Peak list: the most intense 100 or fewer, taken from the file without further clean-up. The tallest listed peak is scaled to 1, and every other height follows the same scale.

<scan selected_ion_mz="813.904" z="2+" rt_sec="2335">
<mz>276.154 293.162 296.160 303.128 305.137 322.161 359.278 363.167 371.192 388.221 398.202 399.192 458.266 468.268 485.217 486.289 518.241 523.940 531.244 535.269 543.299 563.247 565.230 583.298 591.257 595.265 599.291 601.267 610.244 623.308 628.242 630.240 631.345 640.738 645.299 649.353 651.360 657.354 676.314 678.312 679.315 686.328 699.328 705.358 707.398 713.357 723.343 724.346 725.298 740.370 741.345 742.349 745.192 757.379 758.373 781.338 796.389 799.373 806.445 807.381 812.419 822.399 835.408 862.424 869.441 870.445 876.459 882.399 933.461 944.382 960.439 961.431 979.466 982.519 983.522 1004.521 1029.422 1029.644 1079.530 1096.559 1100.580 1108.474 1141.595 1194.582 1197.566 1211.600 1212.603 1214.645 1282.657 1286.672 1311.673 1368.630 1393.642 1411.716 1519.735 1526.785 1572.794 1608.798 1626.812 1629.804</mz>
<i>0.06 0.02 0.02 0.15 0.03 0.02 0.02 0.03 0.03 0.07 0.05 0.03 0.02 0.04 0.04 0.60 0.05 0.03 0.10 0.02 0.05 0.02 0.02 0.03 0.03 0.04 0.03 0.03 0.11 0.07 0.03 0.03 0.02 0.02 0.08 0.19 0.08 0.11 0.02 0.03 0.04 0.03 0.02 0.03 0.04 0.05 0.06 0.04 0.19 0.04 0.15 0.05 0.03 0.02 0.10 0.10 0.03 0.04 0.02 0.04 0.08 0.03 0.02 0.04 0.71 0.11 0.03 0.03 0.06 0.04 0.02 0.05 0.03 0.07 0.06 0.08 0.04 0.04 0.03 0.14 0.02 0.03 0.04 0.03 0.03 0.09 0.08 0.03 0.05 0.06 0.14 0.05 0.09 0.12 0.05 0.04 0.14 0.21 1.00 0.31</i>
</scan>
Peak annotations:
mz,ion
276.154,y2
303.128,b3
398.202,b4-H2O
399.192,b4-NH3
486.289,y4
531.244,b5
631.345,y5-H2O
649.353,y5
740.370,b7-H2O
741.345,b7-NH3
742.349,b7-NH3 iso1
758.373,b7
869.441,y7
870.445,y7 iso1
960.439,b9-H2O
961.431,b9-NH3
982.519,y8
983.522,y8 iso1
1079.530,y9-NH3
1096.559,y9
1194.582,y10-NH3
1211.600,y10
1212.603,y10 iso1
1411.716,y12
ID: TNSLDNLGYYPLEK
Confidence: 0.99
Modifications: none | Elemental formula: C73H111N17O25 | Theoretical neutral mass: 1625.7937 Da | Explained intensity: 39% | Backbone bonds with an ion: 9 of 13 | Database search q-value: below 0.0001 | Species: Flavobacterium johnsoniae | Observed mass: 1625.793 Da | Order taken from the database: T1-N2, G8-Y9, P11-L12, E13-K14

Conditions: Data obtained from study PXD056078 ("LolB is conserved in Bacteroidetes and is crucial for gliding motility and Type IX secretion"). The sample comes from Flavobacterium johnsoniae. Proteins were subjected to digestion with trypsin. The measurements were made on timsTOF Pro.